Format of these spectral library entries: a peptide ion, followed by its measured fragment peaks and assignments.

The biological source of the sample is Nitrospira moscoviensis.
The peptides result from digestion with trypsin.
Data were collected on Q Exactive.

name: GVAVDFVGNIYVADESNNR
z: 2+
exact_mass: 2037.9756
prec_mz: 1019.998
moz: [143.118, 157.098, 169.098, 171.114, 175.120, 183.113, 186.087, 199.108, 207.113, 211.145, 219.150, 228.135, 235.108, 244.166, 263.104, 282.181, 285.156, 286.140, 289.162, 299.208, 304.167, 318.146, 320.126, 325.151, 327.203, 330.182, 336.157, 340.187, 343.161, 362.172, 396.227, 403.201, 405.214, 419.194, 424.220, 433.210, 442.232, 487.258, 490.233, 496.278, 504.286, 518.265, 532.281, 544.281, 560.280, 561.305, 571.293, 589.301, 601.286, 619.281, 646.325, 660.369, 734.306, 805.344, 904.411, 1060.528, 1067.477, 1180.564, 1294.604, 1334.602, 1351.627, 1450.693, 1597.769, 1712.791]
RelativeIntensity: [0.132, 0.390, 0.066, 0.123, 0.212, 0.144, 0.052, 0.054, 0.071, 0.051, 0.054, 0.789, 0.137, 0.089, 0.118, 0.102, 0.065, 0.302, 0.061, 0.128, 0.070, 0.115, 0.085, 0.050, 0.104, 0.061, 0.073, 0.045, 0.113, 0.136, 0.074, 0.047, 0.049, 0.170, 0.143, 0.087, 0.083, 0.066, 0.424, 0.063, 0.048, 0.070, 0.051, 0.060, 0.048, 0.107, 0.070, 0.218, 0.085, 0.755, 0.084, 0.062, 0.176, 0.448, 0.336, 0.051, 0.826, 0.277, 0.219, 0.109, 1.000, 0.360, 0.179, 0.260]
assignment: ["internal VA-CO", "b2", null, "internal VA", "y1", null, null, null, null, null, null, "b3", "internal DF-CO", null, "internal DF", null, "internal GNI", "internal AVD", "y2", "a4", "internal FVG", null, null, null, "b4", null, null, null, null, "internal VDF", null, "y3", null, "internal DFVG", "b5-H2O", "internal AVDF", "b5", null, "y4", null, null, null, null, null, null, "a6", "b6-H2O", "b6", null, "y5", null, null, "y6", "y7", "y8", null, "y9", "y10", "y11", "y12-NH3", "y12", "y13", "y14", "y15"]
How sure: secure

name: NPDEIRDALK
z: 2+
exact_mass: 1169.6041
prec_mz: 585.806
moz: [84.081, 86.097, 87.056, 101.107, 115.050, 129.102, 130.086, 131.081, 136.075, 147.112, 152.143, 157.060, 175.071, 175.118, 184.108, 185.092, 195.075, 200.139, 203.064, 212.102, 213.086, 246.180, 251.101, 260.195, 292.092, 293.076, 310.103, 325.186, 331.232, 399.189, 403.668, 422.745, 424.254, 435.770, 441.735, 480.259, 520.275, 528.785, 547.774, 568.280, 568.782, 570.358, 572.320, 577.290, 602.358, 654.347, 715.442, 797.369, 823.352, 826.476, 831.412, 840.374, 841.389, 844.486, 883.424, 894.383, 910.457, 911.430, 941.490, 942.480, 959.508, 996.493, 1024.480, 1025.503]
RelativeIntensity: [0.597, 0.629, 0.110, 0.051, 0.070, 0.848, 0.665, 0.088, 0.645, 1.000, 0.053, 0.251, 0.178, 0.146, 0.141, 0.084, 0.188, 0.051, 0.125, 0.216, 0.085, 0.084, 0.054, 0.092, 0.121, 0.095, 0.083, 0.158, 0.154, 0.062, 0.049, 0.077, 0.062, 0.048, 0.059, 0.055, 0.059, 0.612, 0.121, 0.050, 0.071, 0.201, 0.076, 0.146, 0.069, 0.055, 0.198, 0.108, 0.077, 0.054, 0.051, 0.079, 0.049, 0.200, 0.056, 0.058, 0.132, 0.131, 0.049, 0.062, 0.198, 0.108, 0.080, 0.053]
assignment: ["imm(K-NH3)", "imm(L/I)", "a1", "imm(K)", null, "y1-H2O", "y1-NH3", null, null, "y1", null, null, null, null, "a2", "internal PD-CO", "b2-NH3", null, null, "b2", "internal PD", null, null, "y2", null, null, "b3-NH3", null, "y3", null, null, "y7++", null, null, null, "y8++", "y9-NH3++", "y9++", null, null, null, null, null, "precursor-NH3++", "y5", null, "y6", null, "b7-NH3", "y7-H2O", null, "b7", null, "y7", null, "b8-NH3", null, null, null, "y8-NH3", "y8", null, null, null]
How sure: secure

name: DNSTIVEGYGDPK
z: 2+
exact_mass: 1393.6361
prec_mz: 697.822
moz: [117.582, 129.102, 130.086, 136.076, 143.081, 147.112, 149.044, 167.055, 171.075, 175.118, 185.055, 195.038, 202.082, 212.066, 213.050, 213.159, 215.138, 221.090, 225.041, 226.154, 229.118, 230.076, 238.154, 239.094, 244.164, 272.160, 281.086, 284.161, 286.140, 295.101, 299.060, 299.097, 313.112, 317.108, 337.114, 355.123, 359.191, 364.124, 365.107, 372.150, 382.133, 383.118, 393.140, 400.145, 401.134, 416.213, 496.208, 504.167, 522.179, 576.270, 621.244, 622.256, 636.296, 734.327, 765.337, 766.328, 836.131, 859.454, 864.394, 977.483, 978.474, 1060.512, 1078.541, 1247.667]
RelativeIntensity: [0.035, 0.128, 0.053, 0.059, 0.034, 0.119, 0.043, 0.082, 0.031, 0.054, 0.098, 0.052, 0.094, 0.072, 0.071, 0.041, 0.048, 0.036, 0.126, 0.160, 0.048, 0.377, 0.042, 0.213, 1.000, 0.038, 0.032, 0.042, 0.033, 0.063, 0.141, 0.162, 0.047, 0.052, 0.035, 0.038, 0.030, 0.051, 0.063, 0.037, 0.243, 0.073, 0.057, 0.232, 0.038, 0.036, 0.038, 0.047, 0.076, 0.031, 0.104, 0.052, 0.166, 0.059, 0.154, 0.032, 0.036, 0.036, 0.168, 0.061, 0.054, 0.038, 0.032, 0.033]
assignment: [null, "y1-H2O", "y1-NH3", "imm(Y)", null, "y1", null, null, null, null, null, null, "a2", "b2-H2O", "b2-NH3", "internal IV", "internal TI", "internal GY", null, "y2-H2O", "internal VE", "b2", null, null, "y2", null, null, null, "internal VEG", null, null, "b3-H2O", null, "b3", null, null, "y3", null, null, null, null, null, "internal GYGD", "b4-H2O", null, "y4", null, null, null, null, null, null, "y6", null, "y7", null, null, null, null, "y9", null, null, "y10", null]
How sure: secure

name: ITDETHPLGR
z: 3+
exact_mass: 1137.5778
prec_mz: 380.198
moz: [84.045, 84.081, 86.097, 87.055, 88.039, 96.939, 101.071, 102.055, 104.053, 110.071, 112.076, 112.086, 115.086, 120.080, 120.664, 127.086, 129.102, 130.086, 136.075, 141.101, 147.112, 166.085, 169.097, 175.118, 186.123, 187.143, 202.127, 204.134, 209.067, 214.117, 217.081, 218.149, 222.625, 227.101, 232.137, 242.148, 251.045, 262.618, 265.152, 290.170, 299.168, 301.055, 303.133, 308.806, 310.950, 315.096, 316.794, 324.801, 326.817, 329.180, 334.804, 345.142, 352.796, 352.961, 370.241, 374.238, 442.274, 444.240, 462.724, 484.271, 502.296, 545.297, 601.367, 680.383]
RelativeIntensity: [0.046, 0.174, 0.449, 0.031, 0.024, 0.025, 0.028, 0.043, 0.037, 0.147, 0.029, 0.033, 0.022, 0.078, 0.020, 0.050, 0.226, 0.049, 0.059, 0.059, 0.064, 0.050, 0.123, 0.051, 1.000, 0.048, 0.021, 0.029, 0.026, 0.167, 0.041, 0.042, 0.044, 0.026, 0.022, 0.030, 0.665, 0.023, 0.028, 0.036, 0.023, 0.028, 0.029, 0.085, 0.035, 0.022, 0.025, 0.053, 0.035, 0.035, 0.040, 0.048, 0.035, 0.029, 0.042, 0.025, 0.159, 0.043, 0.021, 0.022, 0.033, 0.021, 0.023, 0.028]
assignment: ["imm(E-H2O)", null, "imm(L/I)", null, "imm(D)", null, null, "imm(E)", null, "imm(H)", null, "imm(R-NH3)", null, null, null, null, null, null, null, null, null, null, null, "y1", null, "a2", null, null, null, null, null, null, null, null, "y2", null, null, null, null, "y5++", null, null, null, null, null, null, null, null, null, null, null, null, null, null, null, null, "y4", null, "y8++", null, null, null, null, "y6"]
How sure: secure